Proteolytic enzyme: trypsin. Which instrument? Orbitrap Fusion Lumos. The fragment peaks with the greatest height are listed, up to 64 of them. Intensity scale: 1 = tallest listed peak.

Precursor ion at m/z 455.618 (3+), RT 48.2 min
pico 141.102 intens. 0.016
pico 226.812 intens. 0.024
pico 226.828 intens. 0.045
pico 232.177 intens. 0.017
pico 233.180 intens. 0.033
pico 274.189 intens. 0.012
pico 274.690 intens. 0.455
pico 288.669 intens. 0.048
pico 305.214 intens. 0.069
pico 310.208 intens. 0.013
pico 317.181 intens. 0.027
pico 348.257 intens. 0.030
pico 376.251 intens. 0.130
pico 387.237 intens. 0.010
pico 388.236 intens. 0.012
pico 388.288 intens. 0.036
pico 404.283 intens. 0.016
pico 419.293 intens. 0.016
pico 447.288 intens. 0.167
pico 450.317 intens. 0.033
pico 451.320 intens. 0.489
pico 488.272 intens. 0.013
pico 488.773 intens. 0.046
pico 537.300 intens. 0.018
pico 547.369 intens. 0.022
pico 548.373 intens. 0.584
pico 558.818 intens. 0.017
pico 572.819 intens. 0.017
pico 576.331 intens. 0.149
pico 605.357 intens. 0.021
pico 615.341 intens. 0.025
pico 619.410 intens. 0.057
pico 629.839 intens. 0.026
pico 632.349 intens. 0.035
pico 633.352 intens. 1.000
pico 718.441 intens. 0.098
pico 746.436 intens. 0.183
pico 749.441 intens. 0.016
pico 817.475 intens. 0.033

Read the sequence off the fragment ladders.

With a charge of 3+, the precursor at m/z 455.618 amounts to 1363.832 Da as a neutral molecule.

y series, reading in from the C-terminus, initial value water plus a proton (19.018):
y1 451.320: +432.302 = K(+304.21)
y2 548.373: +97.053 = P
y3 619.410: +71.037 = A
Last y ion to whole peptide (MH+): 745.43 = an open gap

b series, reading in from the N-terminus, initial value a proton (1.007):
b1 376.251: +375.244 = A with the terminal +304.21
b2 447.288: +71.037 = A
b3 576.331: +129.043 = E
b4 633.352: +57.021 = G
b5 746.436: +113.084 = L/I
b6 817.475: +71.039 = A
Taking water and the last b ion from MH+ leaves 529.35 = a gap that could be K(+304.21) + P

The peptide assignment is (+304.21)-AAEGIAPK(+304.21), for which the calculated mass is 1363.832 Da. The mass differences alone cannot distinguish L from I.

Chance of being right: 99%
Assignments:
mz,ion
451.320,y1
548.373,y2
274.690,y2++
619.410,y3
310.208,y3++
376.251,b1
447.288,b2
576.331,b3
633.352,b4
746.436,b5
817.475,b6
615.341,b4-H2O
348.257,a1
419.293,a2
605.357,a4
718.441,a5
305.214,tag ion